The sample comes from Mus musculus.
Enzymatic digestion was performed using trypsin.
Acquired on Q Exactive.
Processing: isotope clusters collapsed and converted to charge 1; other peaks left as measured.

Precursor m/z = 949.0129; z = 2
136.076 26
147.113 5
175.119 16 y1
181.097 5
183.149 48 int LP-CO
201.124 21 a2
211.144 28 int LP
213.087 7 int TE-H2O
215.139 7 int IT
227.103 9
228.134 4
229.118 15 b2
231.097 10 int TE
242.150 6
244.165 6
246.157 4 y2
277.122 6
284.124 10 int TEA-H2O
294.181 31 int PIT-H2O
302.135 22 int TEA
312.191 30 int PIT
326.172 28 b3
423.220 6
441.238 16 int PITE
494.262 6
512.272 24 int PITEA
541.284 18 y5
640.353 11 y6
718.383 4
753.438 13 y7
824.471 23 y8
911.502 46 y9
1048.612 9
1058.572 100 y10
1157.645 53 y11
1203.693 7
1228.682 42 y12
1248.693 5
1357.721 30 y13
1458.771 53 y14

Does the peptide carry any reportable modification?
No, there is none to report.

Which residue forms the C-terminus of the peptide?
Arginine, symbol R.

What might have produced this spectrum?
DLPITEAVFSALVTGHAR, probability 99%

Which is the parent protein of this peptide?
Leucine-rich PPR motif-containing protein, mitochondrial (Lrpprc, Q6PB66), residues 226 to 243.

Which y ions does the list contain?
y1, y2, y5, y6, y7, y8, y9, y10, y11, y12, y13 and y14.

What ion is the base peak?
The ion y10 gives the peak at m/z 1058.572; it corresponds to the last 10 residues (FSALVTGHAR), charge 1+.